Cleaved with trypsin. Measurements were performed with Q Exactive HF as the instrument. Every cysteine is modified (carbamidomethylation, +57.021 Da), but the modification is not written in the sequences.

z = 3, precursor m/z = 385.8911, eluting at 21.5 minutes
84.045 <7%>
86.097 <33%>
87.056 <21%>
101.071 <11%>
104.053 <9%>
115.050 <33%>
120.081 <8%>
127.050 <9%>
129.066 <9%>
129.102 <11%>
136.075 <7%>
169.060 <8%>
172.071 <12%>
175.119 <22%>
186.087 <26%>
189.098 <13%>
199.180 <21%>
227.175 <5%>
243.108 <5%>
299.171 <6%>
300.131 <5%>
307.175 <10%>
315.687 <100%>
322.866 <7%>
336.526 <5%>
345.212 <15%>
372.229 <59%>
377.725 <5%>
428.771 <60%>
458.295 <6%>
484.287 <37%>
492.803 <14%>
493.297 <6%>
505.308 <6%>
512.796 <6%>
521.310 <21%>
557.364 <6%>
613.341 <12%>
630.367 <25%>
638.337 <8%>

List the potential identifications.
GGGQIIPTTRR 99%

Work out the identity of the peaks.
315.687 y5(2+), 428.771 y7(2+), 372.229 y6(2+), 484.287 y8-NH3(2+), 115.050 b2, 86.097 imm. L/I, 186.087 internal-GQ, 630.367 y5, 175.119 y1, 199.180 internal-II-CO, 521.310 y9(2+), 87.056 a2, 492.803 y8(2+), 613.341 y5-NH3, 172.071 b3, 101.071 imm. Q, 307.175 y5-NH3(2+), 84.045 imm. Q-NH3, 512.796 y9-NH3(2+), 299.171 internal-GQI, 300.131 b4, 243.108 internal-GGQ, 227.175 internal-II

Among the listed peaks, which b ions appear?
b2, b3 and b4.

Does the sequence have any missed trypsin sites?
1 missed: after R10.

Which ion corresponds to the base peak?
At m/z 315.687 the ion is y5(2+), which denotes the last 5 residues (PTTRR), charge 2+.

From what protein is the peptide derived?
Tr-type G domain-containing protein (A0A7M7G7I0), residues 703 to 713.